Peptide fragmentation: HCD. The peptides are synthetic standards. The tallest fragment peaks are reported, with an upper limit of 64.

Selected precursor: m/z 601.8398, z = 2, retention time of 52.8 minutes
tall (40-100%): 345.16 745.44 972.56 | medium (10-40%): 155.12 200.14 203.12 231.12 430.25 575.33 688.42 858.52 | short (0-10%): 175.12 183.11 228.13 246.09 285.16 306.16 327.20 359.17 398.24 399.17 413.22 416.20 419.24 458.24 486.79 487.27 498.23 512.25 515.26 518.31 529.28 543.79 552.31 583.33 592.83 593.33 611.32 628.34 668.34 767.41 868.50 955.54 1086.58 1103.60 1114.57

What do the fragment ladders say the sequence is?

Precursor at m/z 601.8398 and 2+, hence neutral mass 1201.665 Da.

y ladder as read from the C-terminus, with water plus a proton (19.018) as the base:
y1 175.12: +156.10 = R
y2 306.16: +131.04 = M
y3 419.24: +113.08 = L/I
y4 518.31: +99.07 = V
y5 575.33: +57.02 = G
y6 688.42: +113.09 = L/I
y7 745.44: +57.02 = G
y8 858.52: +113.08 = L/I
y9 972.56: +114.04 = N
y10 1103.60: +131.04 = M
Going from the last y ion to the whole peptide (MH+): 99.07 = V

b series, reading in from the N-terminus, initial value a proton (1.007):
b2 231.12: +230.11 = a gap (could be M + V, in either order)
b3 345.16: +114.04 = N
b4 458.24: +113.08 = L/I
b5 515.26: +57.02 = G
b6 628.34: +113.08 = L/I

Match: VMNIGLGVLMR, calculated mass 1201.668 Da. These steps cannot tell L from I.

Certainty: confident, 99%
Ion assignments: y7 = 745.44, y9 = 972.56, b3 = 345.16, y5 = 575.33, a2 = 203.12, y8 = 858.52, b2 = 231.12, y6 = 688.42, int NI-CO = 200.14, a4 = 430.25, y3 = 419.24, int MN = 246.09, b4 = 458.24, int NI = 228.13, p-NH3++ = 593.33, b6-NH3 = 611.32, y10 = 1103.60, y4 = 518.31, y2 = 306.16, y1 = 175.12, y9-NH3 = 955.54, b5 = 515.26, int MNI = 359.17, y10++ = 552.31, b6 = 628.34, int NIG = 285.16, b5-NH3 = 498.23, y10-NH3 = 1086.58, a5 = 487.27, b7-NH3 = 668.34, int MNIG = 416.20, p-H2O++ = 592.83, int GLGV = 327.20, b8-NH3 = 767.41, y10-NH3++ = 543.79, int NIGL = 398.24